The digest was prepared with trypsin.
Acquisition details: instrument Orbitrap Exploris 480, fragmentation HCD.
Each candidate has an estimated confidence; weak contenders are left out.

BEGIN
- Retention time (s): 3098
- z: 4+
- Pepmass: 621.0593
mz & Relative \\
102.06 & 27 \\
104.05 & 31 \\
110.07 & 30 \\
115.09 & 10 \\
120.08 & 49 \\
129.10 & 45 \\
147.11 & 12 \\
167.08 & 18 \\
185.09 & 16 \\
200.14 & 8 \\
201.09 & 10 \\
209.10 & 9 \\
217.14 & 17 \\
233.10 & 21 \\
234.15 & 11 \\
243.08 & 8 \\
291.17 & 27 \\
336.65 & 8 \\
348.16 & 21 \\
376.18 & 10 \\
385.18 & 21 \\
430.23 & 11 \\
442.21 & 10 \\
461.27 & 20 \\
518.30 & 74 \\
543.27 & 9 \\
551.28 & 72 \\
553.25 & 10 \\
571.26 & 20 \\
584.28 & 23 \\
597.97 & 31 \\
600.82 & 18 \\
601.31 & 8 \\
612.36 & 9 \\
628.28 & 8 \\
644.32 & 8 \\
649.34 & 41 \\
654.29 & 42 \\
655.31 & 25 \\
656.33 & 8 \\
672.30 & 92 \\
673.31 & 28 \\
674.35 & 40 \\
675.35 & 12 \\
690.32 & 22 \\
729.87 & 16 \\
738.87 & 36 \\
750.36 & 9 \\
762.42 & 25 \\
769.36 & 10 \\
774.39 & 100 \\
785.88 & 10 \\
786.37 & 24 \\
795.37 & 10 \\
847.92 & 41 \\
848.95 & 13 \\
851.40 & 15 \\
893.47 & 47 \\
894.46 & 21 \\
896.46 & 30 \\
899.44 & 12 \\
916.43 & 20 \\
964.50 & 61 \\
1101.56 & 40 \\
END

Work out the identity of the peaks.
147.11 [y1 +K], 234.15 [y2 +S], 291.17 [y3 +G], 461.27 [y5 +GL], 518.30 [y6 +G], 649.34 [y7 +M], 762.42 [y8 +L], 893.47 [y9 +M], 964.50 [y10 +A], 1101.56 [y11 +H], 551.28 [y11^2], 600.82 [y12^2 +V], 674.35 [y13^2 +F], 738.87 [y14^2 +E], 774.39 [y15^2 +A], 847.92 [y16^2 +F], 896.46 [y17^2 +P], 597.97 [y17^3], 690.32 [b6], 655.31 [b17^3], 129.10 [y1-H2O], 729.87 [y14-H2O^2], 243.08 [b2-H2O], 442.21 [b4-H2O], 571.26 [b5-H2O], 672.30 [b6-H2O], 336.65 [b6-H2O^2], 769.36 [b7-H2O], 385.18 [b7-H2O^2], 916.43 [b8-H2O], 750.36 [b13-H2O^2], 785.88 [b14-H2O^2], 786.37 [b14-NH3^2], 851.40 [b15-H2O^2], 102.06 [a1], 233.10 [a2], 200.14 [int AK], 201.09 [int AE], 209.10 [int HA], 348.16 [int FAE], 430.23 [int AKET], 104.05 [imm(M)], 110.07 [imm(H)], 120.08 [imm(F)]

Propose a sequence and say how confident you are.
EMAKETPFAEFVHAMLMGGLGSK
Reliability: firm